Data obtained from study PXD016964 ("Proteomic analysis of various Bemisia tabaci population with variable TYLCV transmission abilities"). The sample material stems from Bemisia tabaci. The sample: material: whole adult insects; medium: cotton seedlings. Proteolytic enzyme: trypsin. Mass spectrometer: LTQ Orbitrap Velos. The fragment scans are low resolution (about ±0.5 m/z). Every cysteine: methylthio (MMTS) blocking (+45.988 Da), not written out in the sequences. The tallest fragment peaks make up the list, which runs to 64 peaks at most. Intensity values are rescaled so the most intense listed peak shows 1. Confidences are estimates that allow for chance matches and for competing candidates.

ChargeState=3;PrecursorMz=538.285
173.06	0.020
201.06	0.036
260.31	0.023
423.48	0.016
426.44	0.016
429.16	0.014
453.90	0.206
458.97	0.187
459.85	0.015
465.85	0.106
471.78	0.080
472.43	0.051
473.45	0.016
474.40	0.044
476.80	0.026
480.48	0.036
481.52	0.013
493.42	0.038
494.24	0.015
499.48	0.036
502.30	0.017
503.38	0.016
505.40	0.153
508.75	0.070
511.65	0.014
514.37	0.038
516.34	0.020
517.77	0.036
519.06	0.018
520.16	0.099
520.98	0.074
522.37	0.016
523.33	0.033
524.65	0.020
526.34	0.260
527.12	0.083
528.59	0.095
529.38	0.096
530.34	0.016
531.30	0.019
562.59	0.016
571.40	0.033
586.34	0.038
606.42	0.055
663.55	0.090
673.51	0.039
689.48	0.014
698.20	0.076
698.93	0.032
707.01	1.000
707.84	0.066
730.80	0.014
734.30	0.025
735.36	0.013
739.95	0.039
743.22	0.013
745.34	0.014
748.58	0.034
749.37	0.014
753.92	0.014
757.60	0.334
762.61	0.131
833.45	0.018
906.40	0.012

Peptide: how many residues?
14 amino acid residues.

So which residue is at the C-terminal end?
Arginine (R)

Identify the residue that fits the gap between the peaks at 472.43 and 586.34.
The interval measures 113.91 and matches asparagine (N), residue mass 114.04.

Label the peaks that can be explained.
y4	472.43
y5	586.34
y8^2+	476.80
y10^2+	606.42
y12^2+	707.01
y13^2+	757.60
b2	201.06
b9^2+	514.37
b10^2+	571.40
b9-18^2+ or y13^3+	505.40
y11^2+ or b12^2+	663.55
y4 iso1	473.45

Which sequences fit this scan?
VTSNMQTHKNPSLR
How sure: 90%
Also possible: -

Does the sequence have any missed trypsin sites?
Missed cleavage count: 1; located after K9.